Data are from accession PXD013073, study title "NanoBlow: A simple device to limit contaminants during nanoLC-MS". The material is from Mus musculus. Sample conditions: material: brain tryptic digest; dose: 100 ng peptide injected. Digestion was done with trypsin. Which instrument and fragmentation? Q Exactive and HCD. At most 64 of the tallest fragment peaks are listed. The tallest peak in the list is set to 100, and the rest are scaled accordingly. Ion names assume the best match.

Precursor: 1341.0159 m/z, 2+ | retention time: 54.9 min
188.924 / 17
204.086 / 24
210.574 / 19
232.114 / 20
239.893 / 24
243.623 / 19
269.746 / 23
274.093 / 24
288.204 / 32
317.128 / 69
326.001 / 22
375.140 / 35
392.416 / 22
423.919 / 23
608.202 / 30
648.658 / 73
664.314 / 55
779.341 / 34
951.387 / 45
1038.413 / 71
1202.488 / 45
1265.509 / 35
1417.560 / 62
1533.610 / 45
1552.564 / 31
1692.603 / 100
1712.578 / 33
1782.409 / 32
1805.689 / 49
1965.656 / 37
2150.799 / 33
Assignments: y14 1692.603; y9 1038.413; b3 317.128; y12 1417.560; y5 664.314; y15 1805.689; y8 951.387; y6 779.341; y18 2150.799; y2 288.204
Putative peptide: GVC[Carbamidomethyl]VDGQC[Carbamidomethyl]IC[Carbamidomethyl]DSEYSGDDC[Carbamidomethyl]SELR - fairly high, 90%
Modified residues: carbamidomethylation on C3, carbamidomethylation on C8, carbamidomethylation on C10 and carbamidomethylation on C19; Monoisotopic mass: 2680.0146 Da; Precursor error: +1.0 ppm; Intensity explained: 47%; Backbone bonds with an ion: 10 of 22; Source protein: Tenascin-R (Tnr, Q8BYI9); Residues: 212-234; Residues whose order the peaks leave open: G1-C3, V4-D5, G6-C8, C10-D11, S12-Y14, G16-D17, C19-E21, L22-R23